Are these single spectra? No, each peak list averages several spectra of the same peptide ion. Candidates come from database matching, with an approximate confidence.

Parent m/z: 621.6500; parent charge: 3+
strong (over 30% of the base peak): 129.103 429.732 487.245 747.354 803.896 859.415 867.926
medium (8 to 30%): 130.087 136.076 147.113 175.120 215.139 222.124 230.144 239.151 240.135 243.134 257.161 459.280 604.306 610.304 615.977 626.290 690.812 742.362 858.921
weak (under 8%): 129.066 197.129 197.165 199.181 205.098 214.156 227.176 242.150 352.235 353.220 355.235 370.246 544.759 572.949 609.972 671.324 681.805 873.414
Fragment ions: [(175.120, "y1+"), (459.280, "y3+"), (230.144, "y3++"), (429.732, "y7++"), (487.245, "y8++"), (544.759, "y9++"), (626.290, "y10++"), (690.812, "y11++"), (747.354, "y12++"), (803.896, "y13++"), (867.926, "y14++"), (257.161, "b2+"), (370.246, "b3+"), (671.324, "y5-NH3+"), (742.362, "y6-NH3+"), (681.805, "y11-H2O++"), (858.921, "y14-H2O++"), (859.415, "y14-NH3++"), (239.151, "b2-H2O+"), (240.135, "b2-NH3+"), (352.235, "b3-H2O+"), (353.220, "b3-NH3+"), (615.977, "p-NH3+++"), (199.181, "internal LL-CO"), (214.156, "internal QL-CO"), (215.139, "internal LE-CO"), (227.176, "internal LL"), (242.150, "internal QL"), (243.134, "internal LE"), (355.235, "internal QLL"), (136.076, "immonium Y")]
Leading candidate: KQLLEYDDVANDQRR - high
Modified residues: none
Theoretical neutral mass: 1861.9282 Da
Taxon: Escherichia coli
Stretches of unproven order: V9-D12, Q13-R14

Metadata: The origin of the sample is Escherichia coli. Fragmentation was done with HCD.